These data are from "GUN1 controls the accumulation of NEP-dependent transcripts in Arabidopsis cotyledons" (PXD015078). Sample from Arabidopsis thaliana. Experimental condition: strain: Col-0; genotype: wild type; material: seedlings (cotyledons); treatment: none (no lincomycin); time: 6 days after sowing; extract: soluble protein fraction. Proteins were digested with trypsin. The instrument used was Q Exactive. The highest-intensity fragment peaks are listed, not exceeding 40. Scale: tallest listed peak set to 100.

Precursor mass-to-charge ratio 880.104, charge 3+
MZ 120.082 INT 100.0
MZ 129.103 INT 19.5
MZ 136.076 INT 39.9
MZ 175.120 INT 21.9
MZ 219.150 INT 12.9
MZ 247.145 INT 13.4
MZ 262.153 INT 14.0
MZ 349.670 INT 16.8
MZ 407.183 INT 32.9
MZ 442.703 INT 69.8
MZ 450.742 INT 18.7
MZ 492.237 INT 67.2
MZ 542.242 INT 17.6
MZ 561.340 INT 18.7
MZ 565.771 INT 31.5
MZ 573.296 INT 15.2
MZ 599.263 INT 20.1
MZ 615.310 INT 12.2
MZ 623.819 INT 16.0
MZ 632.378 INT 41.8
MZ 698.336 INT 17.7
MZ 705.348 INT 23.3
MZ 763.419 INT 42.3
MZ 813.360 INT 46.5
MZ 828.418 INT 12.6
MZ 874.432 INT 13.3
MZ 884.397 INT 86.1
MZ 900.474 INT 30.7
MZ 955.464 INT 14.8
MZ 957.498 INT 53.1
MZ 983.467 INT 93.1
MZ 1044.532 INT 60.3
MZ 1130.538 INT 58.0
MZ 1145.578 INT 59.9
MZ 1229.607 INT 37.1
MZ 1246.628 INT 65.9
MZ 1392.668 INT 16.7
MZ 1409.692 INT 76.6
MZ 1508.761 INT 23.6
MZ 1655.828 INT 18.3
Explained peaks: 120.08 immonium F, 136.08 immonium Y, 175.12 y1, 219.15 int. VF-CO, 247.15 int. VF, 262.15 y2, 450.74 y8 2+, 542.24 b5-H2O, 561.34 y5, 573.30 y11 2+, 599.26 b6-H2O, 615.31 y12-NH3 2+, 623.82 y12 2+, 632.38 y6, 698.34 b7-H2O, 705.35 y13 2+, 763.42 y7, 813.36 b8, 828.42 y15 2+, 874.43 prec-NH3 3+, 884.40 b9, 900.47 y8, 957.50 y9, 983.47 b10, 1044.53 y10, 1130.54 b11, 1145.58 y11, 1229.61 b12, 1246.63 y12, 1392.67 b13, 1409.69 y13, 1508.76 y14, 1655.83 y15
Best candidate: M[+15.9949]ANNLGVD[-18.0106]AVFVYTTSGHMASLVSR
Posterior probability: 45%
Precursor neutral mass: 2637.290 Da